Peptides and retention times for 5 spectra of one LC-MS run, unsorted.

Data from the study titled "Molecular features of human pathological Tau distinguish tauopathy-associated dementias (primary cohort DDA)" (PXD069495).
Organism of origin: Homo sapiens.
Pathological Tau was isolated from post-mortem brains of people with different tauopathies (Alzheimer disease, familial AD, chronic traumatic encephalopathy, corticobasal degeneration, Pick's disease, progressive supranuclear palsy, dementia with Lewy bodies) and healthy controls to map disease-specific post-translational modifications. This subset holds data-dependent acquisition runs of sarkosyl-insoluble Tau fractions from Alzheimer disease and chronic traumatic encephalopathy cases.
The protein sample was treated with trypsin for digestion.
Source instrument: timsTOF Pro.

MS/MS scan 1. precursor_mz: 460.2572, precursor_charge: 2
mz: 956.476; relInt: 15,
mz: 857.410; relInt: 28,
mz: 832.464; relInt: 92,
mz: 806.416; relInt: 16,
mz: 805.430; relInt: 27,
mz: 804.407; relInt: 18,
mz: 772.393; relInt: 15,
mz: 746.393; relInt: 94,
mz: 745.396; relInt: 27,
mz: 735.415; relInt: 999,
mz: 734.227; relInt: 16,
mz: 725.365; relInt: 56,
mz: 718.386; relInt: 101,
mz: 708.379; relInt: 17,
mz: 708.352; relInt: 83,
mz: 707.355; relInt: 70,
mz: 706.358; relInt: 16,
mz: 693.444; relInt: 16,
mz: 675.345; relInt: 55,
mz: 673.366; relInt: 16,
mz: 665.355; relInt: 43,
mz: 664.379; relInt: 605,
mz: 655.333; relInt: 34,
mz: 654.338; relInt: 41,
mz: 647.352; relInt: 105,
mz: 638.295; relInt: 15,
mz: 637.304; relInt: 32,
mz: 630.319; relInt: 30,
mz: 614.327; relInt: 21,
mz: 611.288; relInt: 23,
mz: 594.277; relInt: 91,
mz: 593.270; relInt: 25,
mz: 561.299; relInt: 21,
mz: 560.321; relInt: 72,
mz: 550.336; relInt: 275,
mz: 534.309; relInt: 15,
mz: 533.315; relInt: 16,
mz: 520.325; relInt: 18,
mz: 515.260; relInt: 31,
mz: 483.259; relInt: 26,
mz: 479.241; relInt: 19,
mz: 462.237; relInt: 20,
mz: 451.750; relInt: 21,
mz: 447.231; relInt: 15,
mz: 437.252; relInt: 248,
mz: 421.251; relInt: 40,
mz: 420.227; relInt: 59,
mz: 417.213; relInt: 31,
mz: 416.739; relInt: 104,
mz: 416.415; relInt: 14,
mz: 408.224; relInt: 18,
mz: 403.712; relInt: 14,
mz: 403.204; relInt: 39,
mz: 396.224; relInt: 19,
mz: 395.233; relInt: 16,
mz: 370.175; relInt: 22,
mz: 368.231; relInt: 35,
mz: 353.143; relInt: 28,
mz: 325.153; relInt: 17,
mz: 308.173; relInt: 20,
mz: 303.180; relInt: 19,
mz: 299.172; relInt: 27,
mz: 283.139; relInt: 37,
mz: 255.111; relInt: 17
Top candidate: SPANLYVR
Conf.: confident
Fragment assignments:
mz: 956.476; relInt: 15; label: ?,
mz: 857.410; relInt: 28; label: ?,
mz: 832.464; relInt: 92; label: y7,
mz: 806.416; relInt: 16; label: ?,
mz: 805.430; relInt: 27; label: ?,
mz: 804.407; relInt: 18; label: ?,
mz: 772.393; relInt: 15; label: ?,
mz: 746.393; relInt: 94; label: ?,
mz: 745.396; relInt: 27; label: b7,
mz: 735.415; relInt: 999; label: y6,
mz: 734.227; relInt: 16; label: ?,
mz: 725.365; relInt: 56; label: ?,
mz: 718.386; relInt: 101; label: y6-NH3,
mz: 708.379; relInt: 17; label: ?,
mz: 708.352; relInt: 83; label: ?,
mz: 707.355; relInt: 70; label: ?,
mz: 706.358; relInt: 16; label: ?,
mz: 693.444; relInt: 16; label: ?,
mz: 675.345; relInt: 55; label: ?,
mz: 673.366; relInt: 16; label: ?,
mz: 665.355; relInt: 43; label: ?,
mz: 664.379; relInt: 605; label: y5,
mz: 655.333; relInt: 34; label: ?,
mz: 654.338; relInt: 41; label: ?,
mz: 647.352; relInt: 105; label: y5-NH3,
mz: 638.295; relInt: 15; label: ?,
mz: 637.304; relInt: 32; label: ?,
mz: 630.319; relInt: 30; label: ?,
mz: 614.327; relInt: 21; label: ?,
mz: 611.288; relInt: 23; label: ?,
mz: 594.277; relInt: 91; label: ?,
mz: 593.270; relInt: 25; label: ?,
mz: 561.299; relInt: 21; label: ?,
mz: 560.321; relInt: 72; label: ?,
mz: 550.336; relInt: 275; label: y4,
mz: 534.309; relInt: 15; label: ?,
mz: 533.315; relInt: 16; label: y4-NH3,
mz: 520.325; relInt: 18; label: ?,
mz: 515.260; relInt: 31; label: ?,
mz: 483.259; relInt: 26; label: b5,
mz: 479.241; relInt: 19; label: ?,
mz: 462.237; relInt: 20; label: internal ANLY,
mz: 451.750; relInt: 21; label: ?,
mz: 447.231; relInt: 15; label: ?,
mz: 437.252; relInt: 248; label: y3,
mz: 421.251; relInt: 40; label: ?,
mz: 420.227; relInt: 59; label: y3-NH3,
mz: 417.213; relInt: 31; label: ?,
mz: 416.739; relInt: 104; label: y7^2+,
mz: 416.415; relInt: 14; label: ?,
mz: 408.224; relInt: 18; label: y7-NH3^2+,
mz: 403.712; relInt: 14; label: ?,
mz: 403.204; relInt: 39; label: ?,
mz: 396.224; relInt: 19; label: internal PANL,
mz: 395.233; relInt: 16; label: ?,
mz: 370.175; relInt: 22; label: b4,
mz: 368.231; relInt: 35; label: ?,
mz: 353.143; relInt: 28; label: b4-NH3,
mz: 325.153; relInt: 17; label: ?,
mz: 308.173; relInt: 20; label: ?,
mz: 303.180; relInt: 19; label: ?,
mz: 299.172; relInt: 27; label: internal ANL,
mz: 283.139; relInt: 37; label: internal PAN,
mz: 255.111; relInt: 17; label: ?
Retention time: 25.6 min

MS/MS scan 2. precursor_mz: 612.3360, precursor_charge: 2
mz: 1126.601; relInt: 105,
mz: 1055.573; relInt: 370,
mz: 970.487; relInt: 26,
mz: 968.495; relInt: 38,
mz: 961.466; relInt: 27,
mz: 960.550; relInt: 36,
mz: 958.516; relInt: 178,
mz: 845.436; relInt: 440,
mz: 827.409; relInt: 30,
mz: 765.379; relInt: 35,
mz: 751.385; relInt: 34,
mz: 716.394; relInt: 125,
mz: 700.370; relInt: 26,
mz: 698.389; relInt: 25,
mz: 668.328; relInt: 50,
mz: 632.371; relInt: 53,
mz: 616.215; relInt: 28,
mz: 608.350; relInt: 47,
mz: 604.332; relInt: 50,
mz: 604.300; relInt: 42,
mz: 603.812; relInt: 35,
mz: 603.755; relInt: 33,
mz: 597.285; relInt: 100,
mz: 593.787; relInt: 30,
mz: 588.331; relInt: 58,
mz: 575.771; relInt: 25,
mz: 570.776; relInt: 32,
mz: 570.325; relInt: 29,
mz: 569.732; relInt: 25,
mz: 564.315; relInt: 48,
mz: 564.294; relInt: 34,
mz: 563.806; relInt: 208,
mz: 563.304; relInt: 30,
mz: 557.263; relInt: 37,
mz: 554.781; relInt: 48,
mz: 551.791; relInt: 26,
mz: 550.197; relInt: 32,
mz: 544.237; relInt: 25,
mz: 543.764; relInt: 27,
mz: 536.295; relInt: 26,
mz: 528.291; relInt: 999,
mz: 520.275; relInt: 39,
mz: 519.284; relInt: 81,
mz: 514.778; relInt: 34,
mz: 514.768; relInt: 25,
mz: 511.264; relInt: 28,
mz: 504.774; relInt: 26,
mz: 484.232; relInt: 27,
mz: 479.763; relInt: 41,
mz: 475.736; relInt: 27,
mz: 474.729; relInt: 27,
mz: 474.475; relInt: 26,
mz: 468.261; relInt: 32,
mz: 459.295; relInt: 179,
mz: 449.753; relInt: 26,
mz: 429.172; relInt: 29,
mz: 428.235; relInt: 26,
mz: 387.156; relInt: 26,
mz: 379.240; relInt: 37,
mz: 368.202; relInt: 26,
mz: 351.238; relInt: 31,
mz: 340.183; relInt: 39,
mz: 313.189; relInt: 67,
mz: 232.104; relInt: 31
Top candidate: PAPIEQEPSKK
Conf.: confident
Fragment assignments:
mz: 1126.601; relInt: 105; label: y10,
mz: 1055.573; relInt: 370; label: y9,
mz: 970.487; relInt: 26; label: ?,
mz: 968.495; relInt: 38; label: ?,
mz: 961.466; relInt: 27; label: ?,
mz: 960.550; relInt: 36; label: ?,
mz: 958.516; relInt: 178; label: y8,
mz: 845.436; relInt: 440; label: y7,
mz: 827.409; relInt: 30; label: y7-H2O,
mz: 765.379; relInt: 35; label: b7,
mz: 751.385; relInt: 34; label: ?,
mz: 716.394; relInt: 125; label: y6,
mz: 700.370; relInt: 26; label: ?,
mz: 698.389; relInt: 25; label: y6-H2O,
mz: 668.328; relInt: 50; label: ?,
mz: 632.371; relInt: 53; label: ?,
mz: 616.215; relInt: 28; label: ?,
mz: 608.350; relInt: 47; label: ?,
mz: 604.332; relInt: 50; label: ?,
mz: 604.300; relInt: 42; label: ?,
mz: 603.812; relInt: 35; label: prec-NH3^2+,
mz: 603.755; relInt: 33; label: ?,
mz: 597.285; relInt: 100; label: internal PIEQE,
mz: 593.787; relInt: 30; label: ?,
mz: 588.331; relInt: 58; label: y5,
mz: 575.771; relInt: 25; label: ?,
mz: 570.776; relInt: 32; label: ?,
mz: 570.325; relInt: 29; label: y5-H2O,
mz: 569.732; relInt: 25; label: ?,
mz: 564.315; relInt: 48; label: ?,
mz: 564.294; relInt: 34; label: ?,
mz: 563.806; relInt: 208; label: y10^2+,
mz: 563.304; relInt: 30; label: ?,
mz: 557.263; relInt: 37; label: ?,
mz: 554.781; relInt: 48; label: ?,
mz: 551.791; relInt: 26; label: ?,
mz: 550.197; relInt: 32; label: ?,
mz: 544.237; relInt: 25; label: ?,
mz: 543.764; relInt: 27; label: ?,
mz: 536.295; relInt: 26; label: ?,
mz: 528.291; relInt: 999; label: y9^2+,
mz: 520.275; relInt: 39; label: ?,
mz: 519.284; relInt: 81; label: y9-H2O^2+,
mz: 514.778; relInt: 34; label: ?,
mz: 514.768; relInt: 25; label: ?,
mz: 511.264; relInt: 28; label: ?,
mz: 504.774; relInt: 26; label: ?,
mz: 484.232; relInt: 27; label: ?,
mz: 479.763; relInt: 41; label: y8^2+,
mz: 475.736; relInt: 27; label: ?,
mz: 474.729; relInt: 27; label: ?,
mz: 474.475; relInt: 26; label: ?,
mz: 468.261; relInt: 32; label: ?,
mz: 459.295; relInt: 179; label: y4,
mz: 449.753; relInt: 26; label: ?,
mz: 429.172; relInt: 29; label: ?,
mz: 428.235; relInt: 26; label: ?,
mz: 387.156; relInt: 26; label: ?,
mz: 379.240; relInt: 37; label: b4,
mz: 368.202; relInt: 26; label: ?,
mz: 351.238; relInt: 31; label: a4,
mz: 340.183; relInt: 39; label: ?,
mz: 313.189; relInt: 67; label: internal PSK,
mz: 232.104; relInt: 31; label: ?
Retention time: 3.1 min

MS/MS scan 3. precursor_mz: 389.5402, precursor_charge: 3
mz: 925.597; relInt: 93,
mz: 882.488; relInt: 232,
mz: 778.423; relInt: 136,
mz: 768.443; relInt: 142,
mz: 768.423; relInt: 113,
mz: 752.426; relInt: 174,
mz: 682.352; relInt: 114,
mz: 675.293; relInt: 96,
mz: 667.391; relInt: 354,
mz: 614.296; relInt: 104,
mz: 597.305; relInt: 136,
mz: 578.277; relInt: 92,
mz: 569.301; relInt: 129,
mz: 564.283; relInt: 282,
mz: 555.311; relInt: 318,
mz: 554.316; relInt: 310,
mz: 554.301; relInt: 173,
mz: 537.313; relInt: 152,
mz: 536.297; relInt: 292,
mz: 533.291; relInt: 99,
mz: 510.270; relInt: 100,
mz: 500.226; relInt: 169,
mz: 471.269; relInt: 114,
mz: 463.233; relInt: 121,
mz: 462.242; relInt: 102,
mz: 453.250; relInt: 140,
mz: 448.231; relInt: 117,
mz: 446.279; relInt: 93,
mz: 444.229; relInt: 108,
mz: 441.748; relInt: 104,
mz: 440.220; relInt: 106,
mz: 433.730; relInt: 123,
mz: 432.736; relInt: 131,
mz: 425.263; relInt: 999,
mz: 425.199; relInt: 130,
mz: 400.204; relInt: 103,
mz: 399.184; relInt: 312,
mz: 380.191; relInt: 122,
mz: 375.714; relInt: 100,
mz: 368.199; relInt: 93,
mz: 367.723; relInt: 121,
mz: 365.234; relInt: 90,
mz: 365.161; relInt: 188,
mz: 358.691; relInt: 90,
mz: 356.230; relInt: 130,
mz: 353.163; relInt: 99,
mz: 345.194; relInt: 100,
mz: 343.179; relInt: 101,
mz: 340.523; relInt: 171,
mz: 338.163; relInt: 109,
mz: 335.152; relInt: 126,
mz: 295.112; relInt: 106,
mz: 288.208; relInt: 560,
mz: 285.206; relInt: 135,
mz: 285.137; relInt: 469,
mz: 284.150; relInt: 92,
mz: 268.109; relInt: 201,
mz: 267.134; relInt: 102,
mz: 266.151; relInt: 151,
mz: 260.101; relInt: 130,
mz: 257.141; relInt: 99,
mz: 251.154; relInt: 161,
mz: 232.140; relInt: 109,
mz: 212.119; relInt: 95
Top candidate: FHNTLEHLR
Conf.: confident
Fragment assignments:
mz: 925.597; relInt: 93; label: ?,
mz: 882.488; relInt: 232; label: y7,
mz: 778.423; relInt: 136; label: ?,
mz: 768.443; relInt: 142; label: y6,
mz: 768.423; relInt: 113; label: ?,
mz: 752.426; relInt: 174; label: ?,
mz: 682.352; relInt: 114; label: ?,
mz: 675.293; relInt: 96; label: ?,
mz: 667.391; relInt: 354; label: y5,
mz: 614.296; relInt: 104; label: ?,
mz: 597.305; relInt: 136; label: ?,
mz: 578.277; relInt: 92; label: ?,
mz: 569.301; relInt: 129; label: ?,
mz: 564.283; relInt: 282; label: ?,
mz: 555.311; relInt: 318; label: ?,
mz: 554.316; relInt: 310; label: ?,
mz: 554.301; relInt: 173; label: y4,
mz: 537.313; relInt: 152; label: ?,
mz: 536.297; relInt: 292; label: y4-H2O,
mz: 533.291; relInt: 99; label: ?,
mz: 510.270; relInt: 100; label: y8^2+,
mz: 500.226; relInt: 169; label: b4,
mz: 471.269; relInt: 114; label: ?,
mz: 463.233; relInt: 121; label: ?,
mz: 462.242; relInt: 102; label: ?,
mz: 453.250; relInt: 140; label: ?,
mz: 448.231; relInt: 117; label: ?,
mz: 446.279; relInt: 93; label: ?,
mz: 444.229; relInt: 108; label: ?,
mz: 441.748; relInt: 104; label: y7^2+,
mz: 440.220; relInt: 106; label: b7^2+,
mz: 433.730; relInt: 123; label: ?,
mz: 432.736; relInt: 131; label: y7-H2O^2+,
mz: 425.263; relInt: 999; label: y3,
mz: 425.199; relInt: 130; label: ?,
mz: 400.204; relInt: 103; label: ?,
mz: 399.184; relInt: 312; label: b3,
mz: 380.191; relInt: 122; label: ?,
mz: 375.714; relInt: 100; label: y6-H2O^2+,
mz: 368.199; relInt: 93; label: ?,
mz: 367.723; relInt: 121; label: ?,
mz: 365.234; relInt: 90; label: ?,
mz: 365.161; relInt: 188; label: ?,
mz: 358.691; relInt: 90; label: ?,
mz: 356.230; relInt: 130; label: ?,
mz: 353.163; relInt: 99; label: ?,
mz: 345.194; relInt: 100; label: ?,
mz: 343.179; relInt: 101; label: ?,
mz: 340.523; relInt: 171; label: y8^3+,
mz: 338.163; relInt: 109; label: ?,
mz: 335.152; relInt: 126; label: ?,
mz: 295.112; relInt: 106; label: ?,
mz: 288.208; relInt: 560; label: y2,
mz: 285.206; relInt: 135; label: ?,
mz: 285.137; relInt: 469; label: b2,
mz: 284.150; relInt: 92; label: ?,
mz: 268.109; relInt: 201; label: ?,
mz: 267.134; relInt: 102; label: ?,
mz: 266.151; relInt: 151; label: ?,
mz: 260.101; relInt: 130; label: ?,
mz: 257.141; relInt: 99; label: a2,
mz: 251.154; relInt: 161; label: ?,
mz: 232.140; relInt: 109; label: ?,
mz: 212.119; relInt: 95; label: ?
Retention time: 18.2 min

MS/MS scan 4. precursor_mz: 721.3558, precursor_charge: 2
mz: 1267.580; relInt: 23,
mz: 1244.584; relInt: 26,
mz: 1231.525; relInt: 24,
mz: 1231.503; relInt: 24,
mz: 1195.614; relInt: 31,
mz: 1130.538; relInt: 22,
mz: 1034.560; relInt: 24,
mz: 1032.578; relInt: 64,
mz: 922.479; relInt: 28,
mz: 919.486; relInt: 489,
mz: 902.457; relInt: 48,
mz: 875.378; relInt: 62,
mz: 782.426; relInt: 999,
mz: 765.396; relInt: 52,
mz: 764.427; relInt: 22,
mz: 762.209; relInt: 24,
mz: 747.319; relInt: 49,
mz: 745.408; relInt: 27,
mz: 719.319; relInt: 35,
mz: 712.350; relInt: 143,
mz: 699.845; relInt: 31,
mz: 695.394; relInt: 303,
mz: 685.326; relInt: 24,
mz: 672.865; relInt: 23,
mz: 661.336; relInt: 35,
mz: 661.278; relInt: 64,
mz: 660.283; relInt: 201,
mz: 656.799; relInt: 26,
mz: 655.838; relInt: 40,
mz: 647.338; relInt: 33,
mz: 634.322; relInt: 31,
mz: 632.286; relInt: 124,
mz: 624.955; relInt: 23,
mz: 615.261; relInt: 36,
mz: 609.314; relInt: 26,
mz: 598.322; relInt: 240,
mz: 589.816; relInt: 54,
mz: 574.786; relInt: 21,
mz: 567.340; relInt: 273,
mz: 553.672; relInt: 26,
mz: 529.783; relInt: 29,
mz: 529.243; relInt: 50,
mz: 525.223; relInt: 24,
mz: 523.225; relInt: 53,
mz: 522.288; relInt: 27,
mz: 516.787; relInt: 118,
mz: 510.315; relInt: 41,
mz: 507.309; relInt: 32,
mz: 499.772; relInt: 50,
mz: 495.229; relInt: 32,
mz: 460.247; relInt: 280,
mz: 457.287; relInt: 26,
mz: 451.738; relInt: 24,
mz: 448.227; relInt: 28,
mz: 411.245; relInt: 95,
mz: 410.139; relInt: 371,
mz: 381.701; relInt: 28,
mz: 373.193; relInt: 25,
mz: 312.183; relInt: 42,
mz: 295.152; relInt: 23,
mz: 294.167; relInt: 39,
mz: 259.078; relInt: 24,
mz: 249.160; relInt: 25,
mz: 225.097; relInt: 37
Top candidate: MDYLHSQGVVHR
Conf.: confident
Fragment assignments:
mz: 1267.580; relInt: 23; label: b11,
mz: 1244.584; relInt: 26; label: ?,
mz: 1231.525; relInt: 24; label: ?,
mz: 1231.503; relInt: 24; label: ?,
mz: 1195.614; relInt: 31; label: y10,
mz: 1130.538; relInt: 22; label: b10,
mz: 1034.560; relInt: 24; label: ?,
mz: 1032.578; relInt: 64; label: y9,
mz: 922.479; relInt: 28; label: ?,
mz: 919.486; relInt: 489; label: y8,
mz: 902.457; relInt: 48; label: y8-NH3,
mz: 875.378; relInt: 62; label: b7,
mz: 782.426; relInt: 999; label: y7,
mz: 765.396; relInt: 52; label: y7-NH3,
mz: 764.427; relInt: 22; label: y7-H2O,
mz: 762.209; relInt: 24; label: ?,
mz: 747.319; relInt: 49; label: b6,
mz: 745.408; relInt: 27; label: ?,
mz: 719.319; relInt: 35; label: a6,
mz: 712.350; relInt: 143; label: prec-H2O^2+,
mz: 699.845; relInt: 31; label: ?,
mz: 695.394; relInt: 303; label: y6,
mz: 685.326; relInt: 24; label: ?,
mz: 672.865; relInt: 23; label: ?,
mz: 661.336; relInt: 35; label: ?,
mz: 661.278; relInt: 64; label: ?,
mz: 660.283; relInt: 201; label: b5,
mz: 656.799; relInt: 26; label: ?,
mz: 655.838; relInt: 40; label: y11^2+,
mz: 647.338; relInt: 33; label: ?,
mz: 634.322; relInt: 31; label: ?,
mz: 632.286; relInt: 124; label: a5,
mz: 624.955; relInt: 23; label: ?,
mz: 615.261; relInt: 36; label: ?,
mz: 609.314; relInt: 26; label: ?,
mz: 598.322; relInt: 240; label: y10^2+,
mz: 589.816; relInt: 54; label: y10-NH3^2+,
mz: 574.786; relInt: 21; label: ?,
mz: 567.340; relInt: 273; label: y5,
mz: 553.672; relInt: 26; label: ?,
mz: 529.783; relInt: 29; label: ?,
mz: 529.243; relInt: 50; label: internal DYLH,
mz: 525.223; relInt: 24; label: ?,
mz: 523.225; relInt: 53; label: b4,
mz: 522.288; relInt: 27; label: ?,
mz: 516.787; relInt: 118; label: y9^2+,
mz: 510.315; relInt: 41; label: y4,
mz: 507.309; relInt: 32; label: ?,
mz: 499.772; relInt: 50; label: ?,
mz: 495.229; relInt: 32; label: a4,
mz: 460.247; relInt: 280; label: y8^2+,
mz: 457.287; relInt: 26; label: ?,
mz: 451.738; relInt: 24; label: y8-NH3^2+,
mz: 448.227; relInt: 28; label: ?,
mz: 411.245; relInt: 95; label: y3,
mz: 410.139; relInt: 371; label: b3,
mz: 381.701; relInt: 28; label: ?,
mz: 373.193; relInt: 25; label: ?,
mz: 312.183; relInt: 42; label: y2,
mz: 295.152; relInt: 23; label: y2-NH3,
mz: 294.167; relInt: 39; label: y2-H2O,
mz: 259.078; relInt: 24; label: ?,
mz: 249.160; relInt: 25; label: ?,
mz: 225.097; relInt: 37; label: internal HS
Retention time: 27.1 min

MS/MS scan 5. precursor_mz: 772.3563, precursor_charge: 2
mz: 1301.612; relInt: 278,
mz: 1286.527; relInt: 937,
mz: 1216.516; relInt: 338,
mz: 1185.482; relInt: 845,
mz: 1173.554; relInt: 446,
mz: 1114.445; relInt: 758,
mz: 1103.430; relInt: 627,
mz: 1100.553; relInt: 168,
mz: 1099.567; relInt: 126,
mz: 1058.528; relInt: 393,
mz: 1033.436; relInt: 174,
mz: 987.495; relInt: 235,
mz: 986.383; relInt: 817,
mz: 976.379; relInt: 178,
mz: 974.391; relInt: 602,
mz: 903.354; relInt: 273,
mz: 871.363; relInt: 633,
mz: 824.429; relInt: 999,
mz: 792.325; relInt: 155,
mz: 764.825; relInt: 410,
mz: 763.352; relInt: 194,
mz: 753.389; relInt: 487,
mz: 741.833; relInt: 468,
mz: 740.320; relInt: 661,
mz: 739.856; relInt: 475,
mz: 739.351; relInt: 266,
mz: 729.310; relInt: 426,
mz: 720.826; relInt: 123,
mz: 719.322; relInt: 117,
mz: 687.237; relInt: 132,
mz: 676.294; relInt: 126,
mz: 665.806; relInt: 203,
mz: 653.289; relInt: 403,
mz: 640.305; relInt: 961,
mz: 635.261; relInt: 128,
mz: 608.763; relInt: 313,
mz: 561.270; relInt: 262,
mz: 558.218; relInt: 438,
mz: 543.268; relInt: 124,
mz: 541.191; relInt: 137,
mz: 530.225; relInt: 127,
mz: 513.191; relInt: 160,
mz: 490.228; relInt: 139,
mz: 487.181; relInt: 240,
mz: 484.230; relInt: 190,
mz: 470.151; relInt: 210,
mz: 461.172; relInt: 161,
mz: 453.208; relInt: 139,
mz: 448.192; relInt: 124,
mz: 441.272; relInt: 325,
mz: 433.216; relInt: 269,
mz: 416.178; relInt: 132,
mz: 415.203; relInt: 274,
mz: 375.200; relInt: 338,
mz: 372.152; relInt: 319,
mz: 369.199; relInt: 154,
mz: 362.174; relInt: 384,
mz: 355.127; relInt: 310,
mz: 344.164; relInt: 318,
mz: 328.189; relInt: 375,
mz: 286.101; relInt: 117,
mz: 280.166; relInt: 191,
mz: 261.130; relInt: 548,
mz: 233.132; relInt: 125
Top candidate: DVLLEAC(+71.04)C(+71.04)ADGHR
Conf.: confident
Fragment assignments:
mz: 1301.612; relInt: 278; label: ?,
mz: 1286.527; relInt: 937; label: ?,
mz: 1216.516; relInt: 338; label: y10,
mz: 1185.482; relInt: 845; label: ?,
mz: 1173.554; relInt: 446; label: ?,
mz: 1114.445; relInt: 758; label: ?,
mz: 1103.430; relInt: 627; label: y9,
mz: 1100.553; relInt: 168; label: ?,
mz: 1099.567; relInt: 126; label: ?,
mz: 1058.528; relInt: 393; label: ?,
mz: 1033.436; relInt: 174; label: ?,
mz: 987.495; relInt: 235; label: ?,
mz: 986.383; relInt: 817; label: ?,
mz: 976.379; relInt: 178; label: ?,
mz: 974.391; relInt: 602; label: y8,
mz: 903.354; relInt: 273; label: y7,
mz: 871.363; relInt: 633; label: ?,
mz: 824.429; relInt: 999; label: ?,
mz: 792.325; relInt: 155; label: ?,
mz: 764.825; relInt: 410; label: ?,
mz: 763.352; relInt: 194; label: prec-H2O^2+,
mz: 753.389; relInt: 487; label: ?,
mz: 741.833; relInt: 468; label: ?,
mz: 740.320; relInt: 661; label: ?,
mz: 739.856; relInt: 475; label: ?,
mz: 739.351; relInt: 266; label: ?,
mz: 729.310; relInt: 426; label: y6,
mz: 720.826; relInt: 123; label: ?,
mz: 719.322; relInt: 117; label: ?,
mz: 687.237; relInt: 132; label: ?,
mz: 676.294; relInt: 126; label: b12-H2O^2+,
mz: 665.806; relInt: 203; label: ?,
mz: 653.289; relInt: 403; label: ?,
mz: 640.305; relInt: 961; label: ?,
mz: 635.261; relInt: 128; label: ?,
mz: 608.763; relInt: 313; label: y10^2+,
mz: 561.270; relInt: 262; label: ?,
mz: 558.218; relInt: 438; label: ?,
mz: 543.268; relInt: 124; label: ?,
mz: 541.191; relInt: 137; label: ?,
mz: 530.225; relInt: 127; label: ?,
mz: 513.191; relInt: 160; label: ?,
mz: 490.228; relInt: 139; label: ?,
mz: 487.181; relInt: 240; label: ?,
mz: 484.230; relInt: 190; label: y4,
mz: 470.151; relInt: 210; label: ?,
mz: 461.172; relInt: 161; label: ?,
mz: 453.208; relInt: 139; label: ?,
mz: 448.192; relInt: 124; label: ?,
mz: 441.272; relInt: 325; label: b4,
mz: 433.216; relInt: 269; label: ?,
mz: 416.178; relInt: 132; label: ?,
mz: 415.203; relInt: 274; label: ?,
mz: 375.200; relInt: 338; label: ?,
mz: 372.152; relInt: 319; label: ?,
mz: 369.199; relInt: 154; label: y3,
mz: 362.174; relInt: 384; label: ?,
mz: 355.127; relInt: 310; label: ?,
mz: 344.164; relInt: 318; label: ?,
mz: 328.189; relInt: 375; label: b3,
mz: 286.101; relInt: 117; label: ?,
mz: 280.166; relInt: 191; label: ?,
mz: 261.130; relInt: 548; label: ?,
mz: 233.132; relInt: 125; label: ?
Retention time: 37.6 min